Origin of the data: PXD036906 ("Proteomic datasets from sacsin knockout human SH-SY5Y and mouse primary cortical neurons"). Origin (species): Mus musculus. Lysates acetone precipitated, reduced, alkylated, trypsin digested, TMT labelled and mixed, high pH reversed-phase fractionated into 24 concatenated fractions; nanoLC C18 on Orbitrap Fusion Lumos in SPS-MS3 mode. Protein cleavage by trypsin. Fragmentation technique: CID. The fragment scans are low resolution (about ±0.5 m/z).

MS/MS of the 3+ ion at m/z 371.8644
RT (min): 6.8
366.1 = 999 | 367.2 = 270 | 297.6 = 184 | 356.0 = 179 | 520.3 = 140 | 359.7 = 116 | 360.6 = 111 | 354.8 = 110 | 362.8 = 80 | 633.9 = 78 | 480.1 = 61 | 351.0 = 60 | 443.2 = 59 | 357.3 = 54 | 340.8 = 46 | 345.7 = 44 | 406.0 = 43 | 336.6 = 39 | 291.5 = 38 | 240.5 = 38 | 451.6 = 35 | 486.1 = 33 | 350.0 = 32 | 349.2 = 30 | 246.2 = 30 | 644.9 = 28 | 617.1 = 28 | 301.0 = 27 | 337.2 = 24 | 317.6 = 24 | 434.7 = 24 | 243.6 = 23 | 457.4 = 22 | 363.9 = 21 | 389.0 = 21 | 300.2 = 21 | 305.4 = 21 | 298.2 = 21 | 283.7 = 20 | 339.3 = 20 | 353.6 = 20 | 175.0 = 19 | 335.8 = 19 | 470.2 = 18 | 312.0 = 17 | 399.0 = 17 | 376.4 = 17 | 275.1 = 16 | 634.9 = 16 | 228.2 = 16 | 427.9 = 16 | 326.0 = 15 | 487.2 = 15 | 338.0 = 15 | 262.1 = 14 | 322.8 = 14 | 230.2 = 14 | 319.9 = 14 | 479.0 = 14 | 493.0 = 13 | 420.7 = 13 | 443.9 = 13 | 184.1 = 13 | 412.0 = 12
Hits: {"[+229.1629]-HINNC[+57.0215]AR": "99%"}
Formula: C42[13C]4H77N16[15N]O13S; Monoisotopic mass: 1112.5712 Da; Error: +0.2 ppm; Matched intensity: 43%; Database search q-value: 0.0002; Source protein: Protein IMPACT (Impact, O55091); Order taken from the database: H1-I2, A6-R7
Fragment assignments: {"246.2": "y2", "297.6": "b3++", "317.6": "y5++", "354.8": "b4++", "366.1": "precursor-H2O+++", "406.0": "y3", "434.7": "b5++", "520.3": "y4"}